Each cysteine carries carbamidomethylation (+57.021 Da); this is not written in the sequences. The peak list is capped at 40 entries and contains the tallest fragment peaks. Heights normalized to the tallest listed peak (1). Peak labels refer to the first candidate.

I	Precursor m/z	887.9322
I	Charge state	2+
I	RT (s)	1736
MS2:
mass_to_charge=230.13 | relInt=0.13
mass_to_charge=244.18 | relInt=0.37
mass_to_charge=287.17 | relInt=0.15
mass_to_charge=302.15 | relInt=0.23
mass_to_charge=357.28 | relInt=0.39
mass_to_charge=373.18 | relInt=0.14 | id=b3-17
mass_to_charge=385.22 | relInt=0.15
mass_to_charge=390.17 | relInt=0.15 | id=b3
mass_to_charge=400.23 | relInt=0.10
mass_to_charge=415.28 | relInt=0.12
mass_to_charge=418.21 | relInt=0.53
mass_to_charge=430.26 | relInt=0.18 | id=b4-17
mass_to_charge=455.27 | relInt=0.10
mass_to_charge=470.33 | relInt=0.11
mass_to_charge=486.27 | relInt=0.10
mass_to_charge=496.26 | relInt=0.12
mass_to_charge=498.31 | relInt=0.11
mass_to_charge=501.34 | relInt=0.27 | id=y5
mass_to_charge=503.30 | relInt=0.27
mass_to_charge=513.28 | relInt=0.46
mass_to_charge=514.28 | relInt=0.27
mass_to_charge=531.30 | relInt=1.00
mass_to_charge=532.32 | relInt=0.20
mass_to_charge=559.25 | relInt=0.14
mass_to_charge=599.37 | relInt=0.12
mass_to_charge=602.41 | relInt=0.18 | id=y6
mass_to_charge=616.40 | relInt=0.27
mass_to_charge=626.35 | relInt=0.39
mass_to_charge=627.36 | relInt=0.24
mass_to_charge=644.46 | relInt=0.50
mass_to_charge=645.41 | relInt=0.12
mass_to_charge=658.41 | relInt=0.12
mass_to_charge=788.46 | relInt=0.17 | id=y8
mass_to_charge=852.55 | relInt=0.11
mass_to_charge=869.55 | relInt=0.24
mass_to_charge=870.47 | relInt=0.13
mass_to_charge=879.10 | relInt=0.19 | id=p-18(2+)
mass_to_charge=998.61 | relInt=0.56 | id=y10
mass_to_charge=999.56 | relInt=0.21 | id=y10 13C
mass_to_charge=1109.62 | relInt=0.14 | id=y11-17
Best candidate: QFNGSDQPIADTPASVK
Match probability: 90%
Mods: none | Molecular formula: C76H119N21O28 | Monoisotopic mass: 1773.8533 Da | Intensity explained: 23% | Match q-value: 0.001 | Neutral mass: 1773.850 Da | Order not fixed by the main ion series: Q1-N3, G4-Q7, P8-I9, A10-D11, P13-K17

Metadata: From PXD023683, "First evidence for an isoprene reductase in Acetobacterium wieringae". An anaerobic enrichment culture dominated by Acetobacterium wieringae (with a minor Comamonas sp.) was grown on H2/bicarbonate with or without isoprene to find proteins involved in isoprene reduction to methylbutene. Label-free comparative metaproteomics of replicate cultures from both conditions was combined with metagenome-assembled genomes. Sample details: organism: enrichment culture (Acetobacterium wieringae and Comamonas sp.); material: cells; medium: H2/bicarbonate minimal medium; treatment: isoprene; time: 10 days. Proteins were subjected to digestion with trypsin. Spectra were acquired by HCD fragmentation; the instrument was Orbitrap Fusion Lumos. Fragment tolerance: 0.5 m/z.